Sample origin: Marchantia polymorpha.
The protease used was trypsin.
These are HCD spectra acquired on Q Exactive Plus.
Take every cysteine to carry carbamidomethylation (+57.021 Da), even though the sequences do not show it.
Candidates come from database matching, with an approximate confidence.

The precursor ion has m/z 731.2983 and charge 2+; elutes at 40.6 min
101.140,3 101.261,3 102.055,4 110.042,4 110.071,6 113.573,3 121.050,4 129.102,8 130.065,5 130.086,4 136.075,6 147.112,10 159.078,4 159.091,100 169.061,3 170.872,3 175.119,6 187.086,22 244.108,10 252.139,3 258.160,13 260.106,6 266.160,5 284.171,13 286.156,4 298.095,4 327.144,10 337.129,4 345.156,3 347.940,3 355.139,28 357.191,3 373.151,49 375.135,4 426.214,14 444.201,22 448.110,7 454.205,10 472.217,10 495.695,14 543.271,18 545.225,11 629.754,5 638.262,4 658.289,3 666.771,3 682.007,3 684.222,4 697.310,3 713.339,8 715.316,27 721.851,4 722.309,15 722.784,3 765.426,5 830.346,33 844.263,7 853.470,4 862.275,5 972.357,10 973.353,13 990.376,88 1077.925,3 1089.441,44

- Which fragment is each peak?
  - 147.112: y1+
- 284.171: y2+
- 444.201: y3+
- 543.271: y4+
- 658.289: y5+
- 715.316: y6+
- 830.346: y7+
- 990.376: y8+
- 495.695: y8++
- 1089.441: y9+
- 545.225: y9++
- 638.262: y10++
- 666.771: y11++
- 373.151: b3+
- 472.217: b4+
- 129.102: y1-H2O+
- 130.086: y1-NH3+
- 266.160: y2-H2O+
- 697.310: y6-H2O+
- 972.357: y8-H2O+
- 973.353: y8-NH3+
- 629.754: y10-NH3++
- 169.061: b2-H2O+
- 355.139: b3-H2O+
- 454.205: b4-H2O+
- 102.055: a1+
- 159.078: a2+
- 345.156: a3+
- 722.784: precursor-NH3++
- 244.108: GW internal
- 258.160: WV-CO internal
- 260.106: VC internal
- 286.156: WV internal
- 298.095: CH internal
- 375.135: VCD internal
- 448.110: CDGD internal
- 110.071: Imm-H
- 159.091: Imm-W

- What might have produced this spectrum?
  EGWVCDGDVCHK
Certainty: secure

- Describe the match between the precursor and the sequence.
  Expected m/z 731.2979; deviation +0.5 ppm.

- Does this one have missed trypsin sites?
  No, none.